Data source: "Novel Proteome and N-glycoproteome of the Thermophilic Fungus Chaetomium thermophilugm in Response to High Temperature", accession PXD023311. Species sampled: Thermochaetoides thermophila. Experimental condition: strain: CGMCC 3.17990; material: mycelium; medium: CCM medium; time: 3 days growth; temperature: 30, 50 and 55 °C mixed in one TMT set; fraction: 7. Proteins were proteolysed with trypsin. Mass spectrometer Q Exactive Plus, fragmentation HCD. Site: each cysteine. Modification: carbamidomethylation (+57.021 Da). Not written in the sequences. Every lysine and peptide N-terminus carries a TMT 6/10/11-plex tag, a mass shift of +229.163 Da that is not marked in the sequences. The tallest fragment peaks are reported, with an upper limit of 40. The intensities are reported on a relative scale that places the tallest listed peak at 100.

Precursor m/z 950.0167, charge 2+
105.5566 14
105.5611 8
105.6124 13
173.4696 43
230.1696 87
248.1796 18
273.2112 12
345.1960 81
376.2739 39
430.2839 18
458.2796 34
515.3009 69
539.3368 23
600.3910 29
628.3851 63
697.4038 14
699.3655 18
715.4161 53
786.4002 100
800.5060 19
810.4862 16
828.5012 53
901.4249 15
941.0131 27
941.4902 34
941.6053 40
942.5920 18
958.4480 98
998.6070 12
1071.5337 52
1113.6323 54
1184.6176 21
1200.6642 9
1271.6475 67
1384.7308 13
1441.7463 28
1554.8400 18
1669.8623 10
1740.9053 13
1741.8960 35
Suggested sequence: DLGISLIGDSCYK
P(correct): 99%
PTMs: only the fixed ones | Theoretical neutral mass: 1898.0225 Da | Share of listed intensity explained: 81% | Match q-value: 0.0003 | Protein: Mannose-P-dolichol utilization defect 1 protein homolog (CTHT_0058880, G0SCZ1) | Residues: 22-34 | Precursor neutral mass: 1898.019 Da | Residues whose order the peaks leave open: none
Assigned peaks: whole tag 230.1696, b1 345.1960, y1 376.2739, a2 430.2839, b2 458.2796, b3 515.3009, y2 539.3368, a4 600.3910, b4 628.3851, b5-H2O 697.4038, y3 699.3655, b5 715.4161, y4 786.4002, a6 800.5060, b6-H2O 810.4862, b6 828.5012, y5 901.4249, precursor-H2O++ 941.0131, y6 958.4480, b8 998.6070, y7 1071.5337, b9 1113.6323, y8 1184.6176, b10 1200.6642, y9 1271.6475, y10 1384.7308, y11 1441.7463, y12 1554.8400